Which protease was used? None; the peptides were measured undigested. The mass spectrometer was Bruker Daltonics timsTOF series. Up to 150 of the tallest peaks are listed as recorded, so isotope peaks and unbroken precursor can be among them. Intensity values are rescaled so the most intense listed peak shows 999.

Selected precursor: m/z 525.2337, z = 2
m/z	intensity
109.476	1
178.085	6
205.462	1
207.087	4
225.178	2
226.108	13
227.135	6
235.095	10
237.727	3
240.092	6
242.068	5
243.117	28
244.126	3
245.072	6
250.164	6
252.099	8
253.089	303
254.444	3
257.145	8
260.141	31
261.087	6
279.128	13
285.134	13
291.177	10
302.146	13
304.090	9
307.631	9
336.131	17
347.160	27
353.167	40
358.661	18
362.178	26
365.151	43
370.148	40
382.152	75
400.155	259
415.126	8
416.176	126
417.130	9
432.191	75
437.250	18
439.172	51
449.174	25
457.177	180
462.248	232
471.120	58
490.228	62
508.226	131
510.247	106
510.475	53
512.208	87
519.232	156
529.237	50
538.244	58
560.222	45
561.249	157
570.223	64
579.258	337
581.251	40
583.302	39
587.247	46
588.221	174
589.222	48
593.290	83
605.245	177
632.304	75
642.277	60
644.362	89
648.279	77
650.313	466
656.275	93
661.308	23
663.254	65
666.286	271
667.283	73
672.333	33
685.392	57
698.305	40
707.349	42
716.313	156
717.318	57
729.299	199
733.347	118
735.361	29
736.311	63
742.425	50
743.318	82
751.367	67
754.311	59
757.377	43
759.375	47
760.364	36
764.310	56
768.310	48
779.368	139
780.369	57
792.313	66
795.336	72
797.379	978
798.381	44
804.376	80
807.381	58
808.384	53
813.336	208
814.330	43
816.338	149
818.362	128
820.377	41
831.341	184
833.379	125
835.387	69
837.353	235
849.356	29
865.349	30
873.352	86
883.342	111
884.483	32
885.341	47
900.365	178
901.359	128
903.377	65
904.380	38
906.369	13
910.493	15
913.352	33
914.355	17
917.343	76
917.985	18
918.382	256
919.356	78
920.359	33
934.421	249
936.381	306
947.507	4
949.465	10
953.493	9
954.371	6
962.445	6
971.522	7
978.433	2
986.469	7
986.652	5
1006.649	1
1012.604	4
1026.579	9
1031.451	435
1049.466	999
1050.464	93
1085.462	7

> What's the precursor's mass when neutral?
Computed: 1048.453 Da. Method: (m/z − 1.00728) × 2.

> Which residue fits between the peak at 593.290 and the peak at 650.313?
That is a gap of 57.023, so it matches glycine (G) (residue mass 57.021).

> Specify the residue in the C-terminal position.
L/I, that is, leucine or isoleucine.

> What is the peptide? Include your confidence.
DHFGMKDSL
Chance of being right: 99%
Lower-ranked matches: none

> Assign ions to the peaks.
b2 at 253.09; FGM internal at 336.13; b6^2 at 358.66; b3-H2O at 382.15; b3 at 400.16; b7^2 at 416.18; GMKD internal at 432.19; b4-H2O at 439.17; b4 at 457.18; y4 at 462.25; a5 at 560.22; b5-H2O at 570.22; b5 at 588.22; b5 13C at 589.22; y5 at 593.29; y6-H2O at 632.30; y6 at 650.31; b6-H2O at 698.31; b6 at 716.31; b6 13C at 717.32; y7-H2O at 779.37; y7-H2O 13C at 780.37; y7 at 797.38; y7 13C at 798.38; b7-H2O at 813.34; b7-H2O 13C at 814.33; b7 at 831.34; b8-H2O at 900.37; b8-H2O 13C at 901.36; b8 at 918.38; y8 at 934.42; parent at 1049.47; parent 13C at 1050.46

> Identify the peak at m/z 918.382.
m/z 918.382 is due to b8, that is, the first 8 residues (DHFGMKDS), charge 1+.

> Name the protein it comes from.
LIM/homeobox protein Lhx9 (LHX9, Q9NQ69), residues 172 to 180 (other genes whose proteins hold it: 1).

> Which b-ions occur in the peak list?
b2, b3, b4, b5, b6, b7 and b8.